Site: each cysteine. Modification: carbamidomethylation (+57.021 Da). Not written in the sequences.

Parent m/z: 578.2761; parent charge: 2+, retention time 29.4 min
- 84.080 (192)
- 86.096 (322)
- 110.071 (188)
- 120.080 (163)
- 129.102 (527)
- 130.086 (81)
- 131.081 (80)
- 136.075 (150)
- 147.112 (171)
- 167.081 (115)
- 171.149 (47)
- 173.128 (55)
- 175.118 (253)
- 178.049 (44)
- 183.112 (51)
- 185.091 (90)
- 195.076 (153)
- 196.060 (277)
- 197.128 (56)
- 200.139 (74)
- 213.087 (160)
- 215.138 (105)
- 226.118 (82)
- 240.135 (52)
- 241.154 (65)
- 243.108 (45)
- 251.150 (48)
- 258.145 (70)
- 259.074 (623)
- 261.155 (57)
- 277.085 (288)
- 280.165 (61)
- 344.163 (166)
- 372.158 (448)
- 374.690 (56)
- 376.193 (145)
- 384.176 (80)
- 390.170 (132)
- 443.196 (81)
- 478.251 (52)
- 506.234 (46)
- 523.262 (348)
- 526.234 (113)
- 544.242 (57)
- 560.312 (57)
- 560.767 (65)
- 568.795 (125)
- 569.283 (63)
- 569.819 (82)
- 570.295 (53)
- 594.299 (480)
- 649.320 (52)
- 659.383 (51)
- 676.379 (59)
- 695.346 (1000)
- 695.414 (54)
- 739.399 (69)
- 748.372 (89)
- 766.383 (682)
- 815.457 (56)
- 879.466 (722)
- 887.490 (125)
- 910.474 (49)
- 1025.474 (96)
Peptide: EM(+15.99)LATAFSNR
Confidence: 0.99
Modified residues: oxidation on M2 | Precursor mass error: -1.2 ppm | Intensity explained: 58% | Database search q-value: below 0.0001 | Precursor neutral mass: 1154.538 Da
Labelled peaks:
- L/I immonium, 86.10
- F immonium, 120.08
- y1, 175.12
- b2-64, 213.09
- b2-18, 259.07
- b2, 277.09
- b3-18, 372.16
- y7-18^2, 374.69
- y3, 376.19
- b3, 390.17
- b4-18, 443.20
- y4-17, 506.23
- y4, 523.26
- b5-18, 544.24
- y5, 594.30
- y6, 695.35
- y7-18, 748.37
- y7, 766.38
- y8, 879.47

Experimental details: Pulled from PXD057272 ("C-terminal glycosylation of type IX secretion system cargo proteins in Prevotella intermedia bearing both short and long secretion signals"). The origin of the sample is Prevotella intermedia ATCC 25611 = DSM 20706. enzyme=trypsin. Instrument = Orbitrap Fusion Lumos.